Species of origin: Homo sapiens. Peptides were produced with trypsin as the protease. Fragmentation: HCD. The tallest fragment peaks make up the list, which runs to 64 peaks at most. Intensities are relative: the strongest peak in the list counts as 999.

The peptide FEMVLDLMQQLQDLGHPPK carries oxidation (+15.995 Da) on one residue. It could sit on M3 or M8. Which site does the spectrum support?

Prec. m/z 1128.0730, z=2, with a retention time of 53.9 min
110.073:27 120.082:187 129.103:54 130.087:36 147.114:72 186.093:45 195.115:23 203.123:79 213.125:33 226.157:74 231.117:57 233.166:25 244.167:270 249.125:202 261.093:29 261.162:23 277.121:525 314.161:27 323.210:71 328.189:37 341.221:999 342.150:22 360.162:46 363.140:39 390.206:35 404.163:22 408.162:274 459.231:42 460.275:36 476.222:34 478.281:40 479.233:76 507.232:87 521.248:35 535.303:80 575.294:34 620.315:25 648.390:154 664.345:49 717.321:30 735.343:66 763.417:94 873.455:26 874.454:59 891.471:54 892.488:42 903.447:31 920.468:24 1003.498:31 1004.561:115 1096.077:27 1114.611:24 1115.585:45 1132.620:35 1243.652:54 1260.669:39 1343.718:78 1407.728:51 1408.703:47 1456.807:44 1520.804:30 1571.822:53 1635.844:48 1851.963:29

The modification is located at M8, i.e. FEMVLDLM(+15.99)QQLQDLGHPPK. b(3) at 408.162, b(4) at 507.232 and b(6) at 735.343 can be matched with the modification on M8, but not with it on M3.

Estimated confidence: 0.99
Marked peaks:
* 110.073 = imm. H
* 120.082 = imm. F
* 129.103 = y(1)-18
* 130.087 = y(1)-17
* 147.114 = y(1)
* 195.115 = PP internal
* 203.123 = MV-28 internal
* 226.157 = y(2)-18
* 231.117 = MV internal
* 244.167 = y(2)
* 249.125 = a(2)
* 261.093 = EM internal
* 277.121 = b(2)
* 323.210 = y(3)-18
* 328.189 = VLD internal
* 341.221 = y(3)
* 342.150 = EMV-18 internal
* 360.162 = EMV internal
* 404.163 = M(+15.99)QQ internal
* 408.162 = b(3)
* 459.231 = MVLD internal
* 478.281 = y(4)
* 479.233 = a(4)
* 507.232 = b(4)
* 535.303 = y(5)
* 620.315 = b(5)
* 648.390 = y(6)
* 735.343 = b(6)
* 763.417 = y(7)
* 874.454 = y(8)-17
* 891.471 = y(8)
* 1004.561 = y(9)
* 1096.077 = p-64(2+)
* 1114.611 = y(10)-18
* 1115.585 = y(10)-17
* 1132.620 = y(10)
* 1243.652 = y(11)-17
* 1260.669 = y(11)
* 1343.718 = y(12)-64
* 1407.728 = y(12)
* 1456.807 = y(13)-64
* 1520.804 = y(13)
* 1571.822 = y(14)-64
* 1635.844 = y(14)